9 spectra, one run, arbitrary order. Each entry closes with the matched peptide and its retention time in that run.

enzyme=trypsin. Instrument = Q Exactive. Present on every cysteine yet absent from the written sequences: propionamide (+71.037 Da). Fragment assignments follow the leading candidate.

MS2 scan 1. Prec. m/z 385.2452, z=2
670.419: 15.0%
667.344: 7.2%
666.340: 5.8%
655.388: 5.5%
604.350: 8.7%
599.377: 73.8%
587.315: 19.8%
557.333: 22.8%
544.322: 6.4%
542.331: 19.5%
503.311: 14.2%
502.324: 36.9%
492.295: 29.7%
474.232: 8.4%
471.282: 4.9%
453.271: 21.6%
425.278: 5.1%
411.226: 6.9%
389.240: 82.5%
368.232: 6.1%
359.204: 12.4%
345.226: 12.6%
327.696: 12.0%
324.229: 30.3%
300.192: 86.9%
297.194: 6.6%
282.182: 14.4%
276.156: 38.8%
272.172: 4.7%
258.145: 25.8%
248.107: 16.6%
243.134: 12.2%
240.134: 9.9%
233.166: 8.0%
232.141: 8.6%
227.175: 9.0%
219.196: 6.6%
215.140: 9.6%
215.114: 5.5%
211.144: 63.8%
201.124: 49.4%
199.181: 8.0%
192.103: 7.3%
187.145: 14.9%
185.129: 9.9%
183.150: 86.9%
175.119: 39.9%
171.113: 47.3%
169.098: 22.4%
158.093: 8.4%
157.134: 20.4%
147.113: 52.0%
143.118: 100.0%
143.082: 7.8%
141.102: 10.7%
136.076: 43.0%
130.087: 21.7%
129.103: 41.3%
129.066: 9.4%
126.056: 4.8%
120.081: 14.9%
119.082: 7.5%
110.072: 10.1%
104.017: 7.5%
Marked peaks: 143.118 a(2), 183.150 internal PI-CO, 300.192 y(5)^2, 389.240 y(3), 599.377 y(5), 211.144 internal PI, 147.113 y(1), 171.113 b(2), 129.103 y(1)-H2O, 276.156 y(2), 502.324 y(4), 324.229 internal PIL, 258.145 y(2)-H2O, 169.098 internal AP, 130.087 y(1)-NH3, 453.271 internal PILE, 670.419 y(6), 282.182 internal API, 243.134 internal LE, 141.102 internal AP-CO, 215.140 internal LE-CO, 227.175 internal IL, 199.181 internal IL-CO
Leading candidate: VAPILEK [0.99]
RT: 22.0 min

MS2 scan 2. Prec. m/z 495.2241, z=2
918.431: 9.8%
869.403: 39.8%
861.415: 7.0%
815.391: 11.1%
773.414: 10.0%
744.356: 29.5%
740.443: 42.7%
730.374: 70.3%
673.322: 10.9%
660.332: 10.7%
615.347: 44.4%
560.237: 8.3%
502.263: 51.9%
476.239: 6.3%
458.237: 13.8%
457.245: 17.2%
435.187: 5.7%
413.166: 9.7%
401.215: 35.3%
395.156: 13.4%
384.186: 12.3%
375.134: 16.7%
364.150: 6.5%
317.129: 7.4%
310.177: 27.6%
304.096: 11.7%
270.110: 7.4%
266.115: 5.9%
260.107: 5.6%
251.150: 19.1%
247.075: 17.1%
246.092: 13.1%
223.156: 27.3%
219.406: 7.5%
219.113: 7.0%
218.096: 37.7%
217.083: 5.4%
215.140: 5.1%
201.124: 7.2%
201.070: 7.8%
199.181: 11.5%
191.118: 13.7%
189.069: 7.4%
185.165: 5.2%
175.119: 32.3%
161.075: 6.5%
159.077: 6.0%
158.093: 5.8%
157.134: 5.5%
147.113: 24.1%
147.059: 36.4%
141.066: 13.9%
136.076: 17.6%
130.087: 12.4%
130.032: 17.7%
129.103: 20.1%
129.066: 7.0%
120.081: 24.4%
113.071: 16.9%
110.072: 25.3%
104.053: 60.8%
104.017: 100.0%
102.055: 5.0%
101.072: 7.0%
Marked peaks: 218.096 a(2), 147.059 a(1), 744.356 y(6), 310.177 y(2), 120.081 Imm-F, 147.113 y(1), 129.103 y(1)-H2O, 136.076 Imm-Y, 457.245 y(3), 246.092 b(2), 130.087 y(1)-NH3, 815.391 y(7), 673.322 y(5), 317.129 b(3), 364.150 internal SEF, 435.187 internal ASEF, 102.055 Imm-E
Leading candidate: CAASEFYK [0.99]
RT: 22.4 min

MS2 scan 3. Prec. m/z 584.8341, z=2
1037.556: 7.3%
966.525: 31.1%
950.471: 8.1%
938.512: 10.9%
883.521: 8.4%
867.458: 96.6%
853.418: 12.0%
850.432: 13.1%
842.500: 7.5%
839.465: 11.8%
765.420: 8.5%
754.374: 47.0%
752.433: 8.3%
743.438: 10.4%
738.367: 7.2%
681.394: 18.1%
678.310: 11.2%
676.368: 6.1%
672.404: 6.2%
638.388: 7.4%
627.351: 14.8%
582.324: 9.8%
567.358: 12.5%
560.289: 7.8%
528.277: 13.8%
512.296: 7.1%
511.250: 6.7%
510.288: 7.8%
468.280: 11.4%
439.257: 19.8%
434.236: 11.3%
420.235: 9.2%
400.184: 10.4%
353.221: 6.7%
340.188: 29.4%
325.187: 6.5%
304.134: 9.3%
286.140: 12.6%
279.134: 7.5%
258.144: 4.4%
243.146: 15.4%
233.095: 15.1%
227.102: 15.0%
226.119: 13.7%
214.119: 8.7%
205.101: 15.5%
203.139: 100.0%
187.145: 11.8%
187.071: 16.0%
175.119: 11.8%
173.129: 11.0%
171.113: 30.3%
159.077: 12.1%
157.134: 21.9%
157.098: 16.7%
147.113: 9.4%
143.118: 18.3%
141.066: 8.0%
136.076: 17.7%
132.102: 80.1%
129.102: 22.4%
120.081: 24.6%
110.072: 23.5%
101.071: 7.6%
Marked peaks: 203.139 y(2), 867.458 b(8), 132.102 y(1), 754.374 b(7), 966.525 b(9), 171.113 internal VA, 340.188 internal PEI, 439.257 internal PEIV, 143.118 internal VA-CO, 187.071 b(2), 243.146 internal NK, 227.102 internal PE, 528.277 b(5), 850.432 b(8)-NH3, 286.140 b(3), 159.077 a(2), 839.465 a(8), 468.280 internal KPEI, 434.236 b(8)^2, 400.184 b(4), 214.119 internal VN, 883.521 y(8), 1037.556 b(10), 511.250 b(5)-NH3, 258.144 a(3)
Leading candidate: ADVNKPEIVAL [0.99]
RT: 33.8 min

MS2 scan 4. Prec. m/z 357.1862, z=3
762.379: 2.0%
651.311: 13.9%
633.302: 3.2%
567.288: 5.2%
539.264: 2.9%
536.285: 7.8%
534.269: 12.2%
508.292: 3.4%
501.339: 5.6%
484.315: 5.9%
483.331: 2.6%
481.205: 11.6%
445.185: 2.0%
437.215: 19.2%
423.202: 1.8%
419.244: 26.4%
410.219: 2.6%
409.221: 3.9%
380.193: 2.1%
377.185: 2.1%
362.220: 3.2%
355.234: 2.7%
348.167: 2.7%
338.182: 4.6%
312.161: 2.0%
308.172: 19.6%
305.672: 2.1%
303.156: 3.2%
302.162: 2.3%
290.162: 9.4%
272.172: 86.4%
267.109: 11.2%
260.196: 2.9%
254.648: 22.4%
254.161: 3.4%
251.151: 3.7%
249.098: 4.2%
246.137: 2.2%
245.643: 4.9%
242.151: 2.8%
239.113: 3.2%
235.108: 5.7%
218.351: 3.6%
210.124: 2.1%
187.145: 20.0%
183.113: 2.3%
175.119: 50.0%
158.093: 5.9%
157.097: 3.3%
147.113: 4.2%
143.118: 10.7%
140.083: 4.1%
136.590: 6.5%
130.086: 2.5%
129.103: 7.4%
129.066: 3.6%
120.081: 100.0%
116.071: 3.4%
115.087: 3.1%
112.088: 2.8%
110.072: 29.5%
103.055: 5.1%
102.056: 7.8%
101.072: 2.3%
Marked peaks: 120.081 Imm-F, 272.172 y(2), 175.119 y(1), 110.072 Imm-H, 419.244 y(3), 308.172 b(3), 437.215 b(4), 651.311 b(6), 534.269 y(4), 481.205 internal HEVD, 267.109 internal HE, 143.118 a(2), 290.162 b(3)-H2O, 102.056 Imm-E, 536.285 b(5), 136.590 y(2)^2, 158.093 y(1)-NH3, 249.098 internal HE-H2O, 409.221 a(4), 251.151 internal LH, 508.292 a(5), 254.161 y(2)-H2O, 633.302 b(6)-H2O, 239.113 internal HE-CO, 112.088 Imm-R-NH3, 210.124 y(3)^2, 380.193 internal LHE, 762.379 y(6)
Leading candidate: GLHEVDFPR [0.99]
RT: 25.6 min

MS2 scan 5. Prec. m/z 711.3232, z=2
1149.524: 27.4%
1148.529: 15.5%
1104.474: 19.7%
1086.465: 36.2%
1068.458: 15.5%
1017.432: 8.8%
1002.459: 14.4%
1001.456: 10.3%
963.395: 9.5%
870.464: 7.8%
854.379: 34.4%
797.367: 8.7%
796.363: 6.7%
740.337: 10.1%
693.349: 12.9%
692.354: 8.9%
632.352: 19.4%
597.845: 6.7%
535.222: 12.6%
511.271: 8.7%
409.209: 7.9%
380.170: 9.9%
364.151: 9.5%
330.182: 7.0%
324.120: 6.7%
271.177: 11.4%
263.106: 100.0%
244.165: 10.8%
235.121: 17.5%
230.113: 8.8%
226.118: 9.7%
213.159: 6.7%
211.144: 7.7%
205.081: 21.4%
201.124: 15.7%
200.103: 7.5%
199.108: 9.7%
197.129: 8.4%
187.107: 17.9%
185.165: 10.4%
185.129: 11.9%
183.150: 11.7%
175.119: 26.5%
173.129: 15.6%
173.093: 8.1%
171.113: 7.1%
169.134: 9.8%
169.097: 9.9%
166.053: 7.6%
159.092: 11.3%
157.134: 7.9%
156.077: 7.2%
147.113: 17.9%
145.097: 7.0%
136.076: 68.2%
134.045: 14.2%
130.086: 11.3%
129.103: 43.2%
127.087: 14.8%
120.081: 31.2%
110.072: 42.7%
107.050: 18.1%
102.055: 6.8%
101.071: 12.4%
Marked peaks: 136.076 Imm-Y, 110.072 Imm-H, 1086.465 b(10)-H2O, 854.379 b(8), 205.081 y(2), 1104.474 b(10), 235.121 b(2), 134.045 y(1), 740.337 b(7), 380.170 b(3)-H2O, 1017.432 b(9), 511.271 b(4)
Leading candidate: HPYLGGDNYSIAD [0.99]
RT: 29.8 min

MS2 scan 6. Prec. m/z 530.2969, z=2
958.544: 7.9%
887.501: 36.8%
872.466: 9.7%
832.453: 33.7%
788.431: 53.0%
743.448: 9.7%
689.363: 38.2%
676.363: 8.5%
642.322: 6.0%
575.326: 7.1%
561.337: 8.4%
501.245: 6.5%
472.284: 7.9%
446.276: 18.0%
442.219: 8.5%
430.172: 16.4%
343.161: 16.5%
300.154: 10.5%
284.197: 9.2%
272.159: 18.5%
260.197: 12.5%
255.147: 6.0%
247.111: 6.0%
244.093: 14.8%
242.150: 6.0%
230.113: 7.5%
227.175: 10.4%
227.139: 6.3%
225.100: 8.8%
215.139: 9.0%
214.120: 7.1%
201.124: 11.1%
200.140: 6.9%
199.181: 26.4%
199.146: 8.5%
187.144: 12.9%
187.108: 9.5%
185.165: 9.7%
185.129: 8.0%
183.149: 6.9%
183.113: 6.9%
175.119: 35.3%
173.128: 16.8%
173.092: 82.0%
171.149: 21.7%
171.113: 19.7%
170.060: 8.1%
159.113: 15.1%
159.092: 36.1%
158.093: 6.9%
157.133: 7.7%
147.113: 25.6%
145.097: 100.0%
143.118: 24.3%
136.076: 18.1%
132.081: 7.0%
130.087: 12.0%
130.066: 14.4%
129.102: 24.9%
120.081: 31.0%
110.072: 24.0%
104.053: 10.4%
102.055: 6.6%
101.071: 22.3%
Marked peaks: 145.097 a(2), 173.092 b(2), 788.431 y(6), 689.363 y(5), 887.501 y(7), 159.092 Imm-W, 147.113 y(1), 129.102 y(1)-H2O, 143.118 internal AV-CO, 171.149 internal VV-CO, 171.113 internal AV, 272.159 b(3), 446.276 y(3), 343.161 internal VNE, 430.172 internal NEW, 244.093 internal NE, 260.197 y(2), 130.087 y(1)-NH3, 199.146 internal VV, 958.544 y(8), 214.120 internal VN, 102.055 Imm-E
Leading candidate: TAVVNEWLK [0.99]
RT: 34.6 min

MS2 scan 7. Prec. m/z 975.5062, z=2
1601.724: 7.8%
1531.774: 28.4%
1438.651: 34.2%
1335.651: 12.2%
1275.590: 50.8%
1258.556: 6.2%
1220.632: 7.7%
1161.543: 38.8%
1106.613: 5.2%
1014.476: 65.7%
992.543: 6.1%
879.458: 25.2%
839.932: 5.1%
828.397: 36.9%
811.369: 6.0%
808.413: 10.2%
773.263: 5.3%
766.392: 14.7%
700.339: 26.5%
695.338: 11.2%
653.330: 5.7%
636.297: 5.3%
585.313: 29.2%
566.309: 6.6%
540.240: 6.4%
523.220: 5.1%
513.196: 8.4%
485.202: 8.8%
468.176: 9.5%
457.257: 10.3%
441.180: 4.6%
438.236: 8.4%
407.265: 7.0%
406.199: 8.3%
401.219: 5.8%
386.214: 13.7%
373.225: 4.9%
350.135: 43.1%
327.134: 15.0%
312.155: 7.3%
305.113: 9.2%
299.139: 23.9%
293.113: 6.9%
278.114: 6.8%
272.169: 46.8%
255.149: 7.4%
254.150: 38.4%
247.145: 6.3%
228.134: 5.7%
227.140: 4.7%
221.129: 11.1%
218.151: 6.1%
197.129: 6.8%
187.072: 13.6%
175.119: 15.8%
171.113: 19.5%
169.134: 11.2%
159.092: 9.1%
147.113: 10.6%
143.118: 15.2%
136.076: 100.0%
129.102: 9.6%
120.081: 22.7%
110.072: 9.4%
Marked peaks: 136.076 Imm-Y, 254.150 b(3)-H2O, 1531.774 y(14), 879.458 y(8), 120.081 Imm-F, 171.113 b(2), 143.118 a(2), 766.392 y(14)^2, 1335.651 y(12), 695.338 y(6), 147.113 y(1), 808.413 y(7), 129.102 y(1)-H2O, 438.236 y(4), 1220.632 y(11), 312.155 internal PVD, 540.240 internal PVDNN, 992.543 y(9), 218.151 y(2), 401.219 b(4)-H2O, 653.330 internal PVDNNI, 839.932 y(15)^2
Leading candidate: GITFPVDNNIALEQGYAK [0.99]
RT: 42.5 min

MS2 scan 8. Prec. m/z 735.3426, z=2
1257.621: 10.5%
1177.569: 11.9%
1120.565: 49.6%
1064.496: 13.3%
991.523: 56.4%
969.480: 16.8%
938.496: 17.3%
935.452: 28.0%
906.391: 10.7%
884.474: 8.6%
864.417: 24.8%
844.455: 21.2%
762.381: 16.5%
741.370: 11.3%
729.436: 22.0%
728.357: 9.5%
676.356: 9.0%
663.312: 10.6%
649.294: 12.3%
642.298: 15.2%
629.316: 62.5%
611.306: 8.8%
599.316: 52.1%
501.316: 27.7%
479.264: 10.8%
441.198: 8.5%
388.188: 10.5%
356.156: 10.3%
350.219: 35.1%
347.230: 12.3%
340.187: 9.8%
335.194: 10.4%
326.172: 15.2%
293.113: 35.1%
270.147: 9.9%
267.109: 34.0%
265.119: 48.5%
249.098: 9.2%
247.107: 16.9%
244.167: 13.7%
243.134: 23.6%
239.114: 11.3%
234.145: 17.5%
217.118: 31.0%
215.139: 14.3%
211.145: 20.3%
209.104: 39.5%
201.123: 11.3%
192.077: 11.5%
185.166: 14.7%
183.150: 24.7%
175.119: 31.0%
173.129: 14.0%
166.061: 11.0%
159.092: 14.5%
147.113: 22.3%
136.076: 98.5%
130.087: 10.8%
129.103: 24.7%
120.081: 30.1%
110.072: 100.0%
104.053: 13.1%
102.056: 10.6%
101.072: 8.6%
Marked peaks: 136.076 Imm-Y, 265.119 a(2), 293.113 b(2), 217.118 y(2)-NH3, 935.452 y(9), 864.417 y(8), 129.103 y(1)-H2O, 147.113 y(1), 234.145 y(2), 1064.496 y(10), 104.053 Imm-M, 347.230 y(3), 1177.569 y(11), 130.087 y(1)-NH3, 102.056 a(1), 388.188 b(3)-H2O, 676.356 y(6)
Leading candidate: EYLEAGMDDVLSK [0.99]
RT: 38.4 min

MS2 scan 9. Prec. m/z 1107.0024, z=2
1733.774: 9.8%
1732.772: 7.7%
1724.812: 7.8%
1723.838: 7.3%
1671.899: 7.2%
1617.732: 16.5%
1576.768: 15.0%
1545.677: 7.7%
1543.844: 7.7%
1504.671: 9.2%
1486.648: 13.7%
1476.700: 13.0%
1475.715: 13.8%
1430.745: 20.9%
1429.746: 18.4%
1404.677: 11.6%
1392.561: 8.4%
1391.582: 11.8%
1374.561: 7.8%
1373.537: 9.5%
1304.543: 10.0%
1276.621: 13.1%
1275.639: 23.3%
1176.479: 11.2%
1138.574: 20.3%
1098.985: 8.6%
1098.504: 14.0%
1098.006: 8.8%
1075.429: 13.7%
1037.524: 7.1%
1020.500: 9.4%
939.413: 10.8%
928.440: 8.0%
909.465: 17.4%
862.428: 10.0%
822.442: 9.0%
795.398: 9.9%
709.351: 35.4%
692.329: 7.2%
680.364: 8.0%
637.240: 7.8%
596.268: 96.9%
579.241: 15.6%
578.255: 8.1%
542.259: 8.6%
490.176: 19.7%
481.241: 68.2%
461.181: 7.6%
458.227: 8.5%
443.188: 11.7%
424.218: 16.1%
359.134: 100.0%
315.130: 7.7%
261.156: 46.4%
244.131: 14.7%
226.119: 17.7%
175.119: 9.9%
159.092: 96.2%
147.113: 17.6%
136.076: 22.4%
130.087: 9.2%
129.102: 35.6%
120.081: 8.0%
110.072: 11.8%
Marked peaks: 359.134 b(3), 596.268 y(5), 159.092 Imm-W, 481.241 y(4), 261.156 y(2), 129.102 y(1)-H2O, 709.351 y(6), 1275.639 y(11), 136.076 Imm-Y, 1138.574 y(10), 490.176 b(4), 147.113 y(1), 909.465 y(8), 1617.732 b(14), 424.218 y(3), 579.241 y(5)-NH3, 1576.768 y(14), 244.131 y(2)-NH3, 1098.504 precursor-NH3^2, 1475.715 y(13), 1486.648 b(13)-H2O, 1075.429 b(9), 110.072 Imm-H, 1391.582 b(12), 1404.677 y(12), 1176.479 b(10), 862.428 y(15)^2, 1304.543 b(11), 1733.774 b(15) M+1, 1373.537 b(12)-H2O, 1020.500 y(9)-NH3, 1504.671 b(13), 130.087 y(1)-NH3, 822.442 y(7), 1098.006 precursor-H2O^2, 120.081 Imm-F, 1374.561 b(12)-NH3, 637.240 b(5), 1732.772 b(15), 1723.838 y(15), 692.329 y(6)-NH3, 1037.524 y(9)
Leading candidate: DGWMFTAEHTQSILN(deam)GYNK [0.99]
RT: 43.8 min